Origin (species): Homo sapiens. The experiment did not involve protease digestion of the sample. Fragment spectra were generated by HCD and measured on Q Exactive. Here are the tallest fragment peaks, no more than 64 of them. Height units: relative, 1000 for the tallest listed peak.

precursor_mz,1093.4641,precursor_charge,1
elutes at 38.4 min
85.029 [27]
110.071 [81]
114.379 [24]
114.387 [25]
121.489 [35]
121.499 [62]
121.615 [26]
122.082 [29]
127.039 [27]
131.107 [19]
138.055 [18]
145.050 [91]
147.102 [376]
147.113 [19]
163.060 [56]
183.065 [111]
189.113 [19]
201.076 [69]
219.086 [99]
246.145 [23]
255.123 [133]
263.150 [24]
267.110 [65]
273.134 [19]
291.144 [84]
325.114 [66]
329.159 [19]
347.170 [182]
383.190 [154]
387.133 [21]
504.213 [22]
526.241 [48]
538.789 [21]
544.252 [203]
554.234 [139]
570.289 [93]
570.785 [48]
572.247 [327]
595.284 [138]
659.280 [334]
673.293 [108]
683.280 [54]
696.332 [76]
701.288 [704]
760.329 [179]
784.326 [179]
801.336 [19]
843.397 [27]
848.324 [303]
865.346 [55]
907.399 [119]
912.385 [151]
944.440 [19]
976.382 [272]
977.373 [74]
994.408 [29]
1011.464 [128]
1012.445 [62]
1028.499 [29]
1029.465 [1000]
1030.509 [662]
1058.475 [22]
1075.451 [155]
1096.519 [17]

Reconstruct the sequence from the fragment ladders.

Precursor: m/z 1093.4641; charge: 1+; neutral mass: 1092.457 Da.

The y ions, taken from the C-terminus, build up from water plus a proton (19.018):
y2 246.145: +227.127 = possibly A + R, or L/I + N, or Q + V
y? 659.280: +413.135 = a gap, left open
y? 760.329: +101.049 = T
y? 907.399: +147.070 = F
Step from the last y ion to MH+: 186.07 = possibly W, or A + D, or E + G

b ions: N-terminus first, starting mass one proton (1.007):
b? 572.247: +571.240 = a gap, left open
b? 701.288: +129.041 = E
b? 848.324: +147.036 = M(+15.99)
b? 976.382: +128.058 = Q
From the final b ion to the whole peptide (MH+ minus water): 99.07 = V

From b 572.247, y 659.280 and the neutral mass: 137.06 = H

Combined: [186.07]FTHEM(+15.99)QV. These steps give only the mass of each gap.

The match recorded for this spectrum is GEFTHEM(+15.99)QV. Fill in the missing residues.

The gap of 186.07 is GE, calculated 186.064.
Its calculated mass is 1092.455 Da, and the precursor gives 1092.457.

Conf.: 0.99
Peak annotations:
1029.465: parent-CH4SO+
701.288: b6+
659.280: y5+
572.247: b5+
848.324: b7+
976.382: b8+
544.252: a5+
760.329: y6+
784.326: b7-CH4SO+
1075.451: parent-H2O+
912.385: b8-CH4SO+
554.234: b5-H2O+
595.284: y5-CH4SO+
907.399: y7+
673.293: a6+
110.071: imm H
696.332: y6-CH4SO+
683.280: b6-H2O+
843.397: y7-CH4SO+
246.145: y2+
504.213: y4-H2O+